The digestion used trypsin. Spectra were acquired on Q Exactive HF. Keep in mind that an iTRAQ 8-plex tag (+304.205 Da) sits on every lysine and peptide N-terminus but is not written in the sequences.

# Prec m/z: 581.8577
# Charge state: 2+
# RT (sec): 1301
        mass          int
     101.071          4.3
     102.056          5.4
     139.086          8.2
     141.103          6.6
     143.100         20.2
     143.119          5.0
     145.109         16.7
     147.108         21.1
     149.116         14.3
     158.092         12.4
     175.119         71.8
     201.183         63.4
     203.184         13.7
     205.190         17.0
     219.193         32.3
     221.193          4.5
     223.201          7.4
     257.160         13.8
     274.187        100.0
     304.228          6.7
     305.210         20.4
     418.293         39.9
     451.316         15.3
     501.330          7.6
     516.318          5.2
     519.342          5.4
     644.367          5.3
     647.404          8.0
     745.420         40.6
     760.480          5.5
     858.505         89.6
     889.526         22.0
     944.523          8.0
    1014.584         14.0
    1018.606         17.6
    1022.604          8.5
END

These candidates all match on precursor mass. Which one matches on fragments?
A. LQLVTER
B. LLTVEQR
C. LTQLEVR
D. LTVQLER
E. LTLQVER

The answer is C. b and y ions with a match: 3 for A, 3 for B, 10 for C, 5 for D and 6 for E.

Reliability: very strong, 99%
Annotated peaks:
y2	274.187
y1	175.119
y6	745.420
b1	418.293
b5	889.526
cleaved tag	305.210
y2-NH3	257.160
y1-NH3	158.092
b3	647.404
b2-H2O	501.330
b4	760.480
b2	519.342
immonium E	102.056
y5	644.367
y4	516.318
immonium Q	101.071